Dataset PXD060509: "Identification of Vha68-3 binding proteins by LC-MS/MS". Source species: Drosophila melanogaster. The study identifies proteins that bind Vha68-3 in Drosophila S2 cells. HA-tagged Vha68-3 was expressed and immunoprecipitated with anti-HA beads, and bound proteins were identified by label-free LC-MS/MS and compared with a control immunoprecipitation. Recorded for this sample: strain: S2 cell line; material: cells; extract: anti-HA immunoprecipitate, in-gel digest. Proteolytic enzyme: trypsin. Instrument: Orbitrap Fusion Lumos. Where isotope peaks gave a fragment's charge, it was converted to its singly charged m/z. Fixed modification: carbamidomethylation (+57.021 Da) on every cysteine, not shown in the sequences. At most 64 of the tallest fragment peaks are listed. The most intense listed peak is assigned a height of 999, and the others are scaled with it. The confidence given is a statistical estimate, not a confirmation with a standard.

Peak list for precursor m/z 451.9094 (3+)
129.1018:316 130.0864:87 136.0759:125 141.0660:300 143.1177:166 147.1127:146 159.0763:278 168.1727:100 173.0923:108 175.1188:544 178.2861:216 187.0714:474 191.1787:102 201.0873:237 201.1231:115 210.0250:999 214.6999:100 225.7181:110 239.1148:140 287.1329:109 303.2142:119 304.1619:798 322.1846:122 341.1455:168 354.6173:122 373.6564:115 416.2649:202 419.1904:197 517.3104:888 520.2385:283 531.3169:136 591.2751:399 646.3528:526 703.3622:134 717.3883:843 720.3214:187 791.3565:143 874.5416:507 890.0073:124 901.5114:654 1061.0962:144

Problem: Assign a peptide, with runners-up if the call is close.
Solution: {"IKHLAAEATDER": "99%"}

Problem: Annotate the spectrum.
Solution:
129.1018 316 ?
130.0864 87 ?
136.0759 125 ?
141.0660 300 ?
143.1177 166 ?
147.1127 146 ?
159.0763 278 ?
168.1727 100 ?
173.0923 108 ?
175.1188 544 y1
178.2861 216 ?
187.0714 474 ?
191.1787 102 ?
201.0873 237 ?
201.1231 115 ?
210.0250 999 ?
214.6999 100 ?
225.7181 110 ?
239.1148 140 ?
287.1329 109 y2-NH3
303.2142 119 ?
304.1619 798 y2
322.1846 122 ?
341.1455 168 ?
354.6173 122 ?
373.6564 115 ?
416.2649 202 ?
419.1904 197 y3
517.3104 888 ?
520.2385 283 y4
531.3169 136 ?
591.2751 399 y5
646.3528 526 ?
703.3622 134 ?
717.3883 843 ?
720.3214 187 y6
791.3565 143 y7
874.5416 507 ?
890.0073 124 ?
901.5114 654 ?
1061.0962 144 ?

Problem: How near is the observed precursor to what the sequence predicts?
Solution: Error in ppm: +1.1 (calculated m/z 451.9089).

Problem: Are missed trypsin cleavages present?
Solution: 1 missed, following K2.

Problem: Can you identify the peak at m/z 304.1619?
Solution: m/z 304.1619 = y2; the last 2 residues (ER), charge 1+.

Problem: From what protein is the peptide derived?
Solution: 60S ribosomal export protein NMD3 (Nmd3, Q9UB80), residues 433 to 444.